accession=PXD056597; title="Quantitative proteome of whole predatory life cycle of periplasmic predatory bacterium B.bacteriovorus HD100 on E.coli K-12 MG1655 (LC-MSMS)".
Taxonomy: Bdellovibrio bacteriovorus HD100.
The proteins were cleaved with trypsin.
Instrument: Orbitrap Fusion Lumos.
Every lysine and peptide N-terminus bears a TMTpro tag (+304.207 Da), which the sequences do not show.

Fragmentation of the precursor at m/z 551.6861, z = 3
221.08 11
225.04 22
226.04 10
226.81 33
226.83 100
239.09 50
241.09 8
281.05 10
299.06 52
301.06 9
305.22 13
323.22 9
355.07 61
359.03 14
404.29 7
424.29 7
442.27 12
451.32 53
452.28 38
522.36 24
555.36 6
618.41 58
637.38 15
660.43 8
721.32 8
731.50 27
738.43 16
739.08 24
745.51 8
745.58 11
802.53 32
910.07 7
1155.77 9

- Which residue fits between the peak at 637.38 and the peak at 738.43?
  The peaks are 101.05 apart, matching threonine (T) with residue mass 101.05.

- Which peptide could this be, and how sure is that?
  TLVLALTDAK
ID confidence: 99%

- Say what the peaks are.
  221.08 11 unknown
225.04 22 unknown
226.04 10 unknown
226.81 33 unknown
226.83 100 unknown
239.09 50 unknown
241.09 8 unknown
281.05 10 unknown
299.06 52 unknown
301.06 9 unknown
305.22 13 intact tag
323.22 9 unknown
355.07 61 unknown
359.03 14 unknown
404.29 7 unknown
424.29 7 unknown
442.27 12 unknown
451.32 53 y1
452.28 38 unknown
522.36 24 y2
555.36 6 unknown
618.41 58 b3
637.38 15 y3
660.43 8 unknown
721.32 8 unknown
731.50 27 b4
738.43 16 y4
739.08 24 unknown
745.51 8 unknown
745.58 11 unknown
802.53 32 b5
910.07 7 unknown
1155.77 9 unknown

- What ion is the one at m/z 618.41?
  m/z 618.41 = b3; the first 3 residues (TLV), charge 1+.